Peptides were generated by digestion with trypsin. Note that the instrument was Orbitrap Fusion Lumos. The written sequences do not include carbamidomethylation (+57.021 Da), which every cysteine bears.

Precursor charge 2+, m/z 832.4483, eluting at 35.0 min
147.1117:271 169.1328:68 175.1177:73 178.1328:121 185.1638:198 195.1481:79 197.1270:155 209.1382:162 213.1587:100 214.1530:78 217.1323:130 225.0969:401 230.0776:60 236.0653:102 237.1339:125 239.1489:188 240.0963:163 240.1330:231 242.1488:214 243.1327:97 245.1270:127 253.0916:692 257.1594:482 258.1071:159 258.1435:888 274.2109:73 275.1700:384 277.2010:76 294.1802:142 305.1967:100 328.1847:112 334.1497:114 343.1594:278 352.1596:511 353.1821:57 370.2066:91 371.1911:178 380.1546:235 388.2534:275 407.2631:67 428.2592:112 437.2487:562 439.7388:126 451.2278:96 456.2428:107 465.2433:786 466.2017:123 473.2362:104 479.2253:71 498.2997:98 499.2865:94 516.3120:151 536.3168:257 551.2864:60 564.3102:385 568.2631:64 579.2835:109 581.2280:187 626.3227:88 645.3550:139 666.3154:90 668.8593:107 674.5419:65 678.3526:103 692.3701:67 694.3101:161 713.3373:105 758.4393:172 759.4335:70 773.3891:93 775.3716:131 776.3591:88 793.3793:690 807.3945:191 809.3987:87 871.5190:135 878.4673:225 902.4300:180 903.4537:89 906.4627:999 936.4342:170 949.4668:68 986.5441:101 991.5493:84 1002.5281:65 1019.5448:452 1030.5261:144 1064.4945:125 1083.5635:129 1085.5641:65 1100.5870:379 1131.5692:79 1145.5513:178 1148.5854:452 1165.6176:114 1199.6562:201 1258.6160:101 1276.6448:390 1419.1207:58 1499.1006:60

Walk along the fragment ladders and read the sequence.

The precursor sits at m/z 832.4483 with charge 2+, so the neutral mass is 1662.882 Da.

With water plus a proton (19.018) as the starting point, the y ladder from the C-terminus reads:
y1 147.1117: +128.0939 = K
y2 275.1700: +128.0583 = Q
y3 388.2534: +113.0834 = L/I
y4 516.3120: +128.0586 = Q
y5 645.3550: +129.0430 = E
y6 758.4393: +113.0843 = L/I
y7 871.5190: +113.0797 = L/I
y8 986.5441: +115.0251 = D
y9 1100.5870: +114.0429 = N
y10 1199.6562: +99.0692 = V
From the last y ion to the intact peptide (MH+): 464.23 = an unread stretch

With a proton (1.007) as the starting point, the b ladder from the N-terminus reads:
b2 213.1587: +212.1514 = possibly L/I + V
b3 328.1847: +115.0260 = D
b4 465.2433: +137.0586 = H
b5 564.3102: +99.0669 = V
b6 678.3526: +114.0424 = N
b7 793.3793: +115.0267 = D
b8 906.4627: +113.0834 = L/I
b9 1019.5448: +113.0821 = L/I
b10 1148.5854: +129.0406 = E
b11 1276.6448: +128.0594 = Q
Remaining mass between the last b ion and MH+ - H2O: 369.23 = an unread stretch

Sequence with mass gaps: (212.1514 Da)DHVNDLLEQLQK. L is written for L/I.

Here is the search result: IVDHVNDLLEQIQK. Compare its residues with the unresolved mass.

IV weighs 212.152, for the gap of 212.1514.
Total: 1662.894 Da calculated, 1662.882 Da from the precursor.

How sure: firm
Peaks accounted for:
147.1117	y(1)
275.1700	y(2)
388.2534	y(3)
516.3120	y(4)
645.3550	y(5)
758.4393	y(6)
871.5190	y(7)
986.5441	y(8)
1100.5870	y(9)
1199.6562	y(10)
668.8593	y(11)(2+)
213.1587	b(2)
328.1847	b(3)
465.2433	b(4)
564.3102	b(5)
678.3526	b(6)
793.3793	b(7)
906.4627	b(8)
1019.5448	b(9)
1148.5854	b(10)
1276.6448	b(11)
257.1594	y(2)-18
258.1435	y(2)-17
498.2997	y(4)-18
499.2865	y(4)-17
1083.5635	y(9)-17
195.1481	b(2)-18
775.3716	b(7)-18
776.3591	b(7)-17
1002.5281	b(9)-17
1131.5692	b(10)-17
185.1638	a(2)
437.2487	a(4)
536.3168	a(5)
878.4673	a(8)
991.5493	a(9)
209.1382	int(HV-28)
214.1530	int(QI-28)
225.0969	int(DH-28)
230.0776	int(ND)
237.1339	int(HV)
240.0963	int(EQ-18)
242.1488	int(QI)
243.1327	int(LE)
253.0916	int(DH)
258.1071	int(EQ)
343.1594	int(NDL)
352.1596	int(VDH)
353.1821	int(LEQ-18)
370.2066	int(QIQ)
371.1911	int(LEQ)
451.2278	int(VDHV)
456.2428	int(NDLL)
466.2017	int(DHVN)